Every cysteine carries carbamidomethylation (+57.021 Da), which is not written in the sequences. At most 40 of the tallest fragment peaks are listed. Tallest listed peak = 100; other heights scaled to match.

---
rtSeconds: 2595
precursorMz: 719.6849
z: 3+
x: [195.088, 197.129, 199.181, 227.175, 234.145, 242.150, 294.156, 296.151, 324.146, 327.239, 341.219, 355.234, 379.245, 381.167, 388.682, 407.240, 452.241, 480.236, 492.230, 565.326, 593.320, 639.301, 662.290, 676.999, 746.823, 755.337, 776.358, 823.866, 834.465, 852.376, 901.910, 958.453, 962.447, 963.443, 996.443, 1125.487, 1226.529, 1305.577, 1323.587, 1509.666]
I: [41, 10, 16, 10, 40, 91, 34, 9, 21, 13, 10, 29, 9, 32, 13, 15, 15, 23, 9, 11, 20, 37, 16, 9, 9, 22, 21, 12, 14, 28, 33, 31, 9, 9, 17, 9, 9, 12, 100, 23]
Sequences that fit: {"GAIIVGHWPTEGYHFEESK": 0.99}
Mass error: +0.1 ppm
Matched intensity: 91%
Bonds covered: 14 of 18
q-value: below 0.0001
Order not fixed by the main ion series: G1-A2, G12-Y13, S18-K19
Fragment ions:
m/z 1323.587: y11
m/z 242.150: b3
m/z 195.088: GH internal
m/z 234.145: y2
m/z 639.301: y5
m/z 294.156: VGH internal
m/z 901.910: y15^2+
m/z 381.167: GHW internal
m/z 958.453: y16^2+
m/z 355.234: b4
m/z 852.376: y14^2+
m/z 480.236: VGHW internal
m/z 1509.666: y12
m/z 755.337: y12^2+
m/z 324.146: HW internal
m/z 776.358: y6
m/z 996.443: y8
m/z 199.181: II-28 internal
m/z 662.290: y11^2+
m/z 407.240: IVGH internal
m/z 834.465: b8
m/z 388.682: y6^2+
m/z 327.239: a4
m/z 823.866: y13^2+
m/z 1305.577: y11-18
m/z 227.175: II internal
m/z 676.999: y17^3+
m/z 296.151: HW-28 internal
m/z 1226.529: y10
m/z 746.823: y12-17^2+
m/z 1125.487: y9
m/z 492.230: y4
m/z 962.447: b17^2+

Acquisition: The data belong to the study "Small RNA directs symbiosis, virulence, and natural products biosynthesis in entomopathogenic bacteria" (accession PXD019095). Material from Photorhabdus laumondii was analysed. The digesting enzyme was trypsin. Mass spectrometer used: Q Exactive.